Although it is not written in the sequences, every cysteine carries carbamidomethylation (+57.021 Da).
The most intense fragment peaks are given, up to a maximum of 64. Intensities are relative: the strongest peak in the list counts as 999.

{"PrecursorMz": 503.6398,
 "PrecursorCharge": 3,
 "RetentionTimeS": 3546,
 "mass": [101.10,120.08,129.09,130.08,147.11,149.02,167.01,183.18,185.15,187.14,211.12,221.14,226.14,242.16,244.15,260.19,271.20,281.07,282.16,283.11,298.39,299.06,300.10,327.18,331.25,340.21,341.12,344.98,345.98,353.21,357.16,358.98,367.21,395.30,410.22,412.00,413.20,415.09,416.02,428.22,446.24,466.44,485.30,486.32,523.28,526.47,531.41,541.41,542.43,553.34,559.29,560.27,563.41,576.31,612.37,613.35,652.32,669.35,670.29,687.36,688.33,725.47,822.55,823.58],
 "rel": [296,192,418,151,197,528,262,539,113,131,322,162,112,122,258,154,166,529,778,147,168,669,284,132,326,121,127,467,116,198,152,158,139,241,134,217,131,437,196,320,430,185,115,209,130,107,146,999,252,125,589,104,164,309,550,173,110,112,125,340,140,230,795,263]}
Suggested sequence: KDTTLQPLAPIALK
Estimated probability: 99%
Next best: none found
Modified residues: none
Monoisotopic mass: 1507.8974 Da
Mass error: +0.1 ppm
Bond coverage: 10 of 13
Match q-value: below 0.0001
Protein match: Nascent polypeptide-associated complex subunit alpha, muscle-specific form (Naca, P70670)
Location: 504-517
Taxon: Mus musculus
Measured neutral mass: 1507.898 Da
Order not fixed by the main ion series: K1-D2, P10-I11
Peak identities: y5 541.41; y8 822.55; b5 559.29; y6 612.37; b4 446.24; y1-H2O 129.09; b6 687.36; y3 331.25; b4-H2O 428.22; a1 101.10; y8 iso1 823.58; b2 244.15; y5 iso1 542.43; y7 725.47; y8^2 412.00; y1 147.11; y6 iso1 613.35; y5^2 or b5-H2O^2 271.20; y2 260.19; b6 iso1 688.33; b3-H2O 327.18; b6-NH3 670.29; y2-H2O 242.16; b2-H2O 226.14; b6-H2O 669.35; b5 iso1 560.27

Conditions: The sample derives from Mus musculus. The protease used was trypsin. Fragment m/z values are accurate only to about 0.5.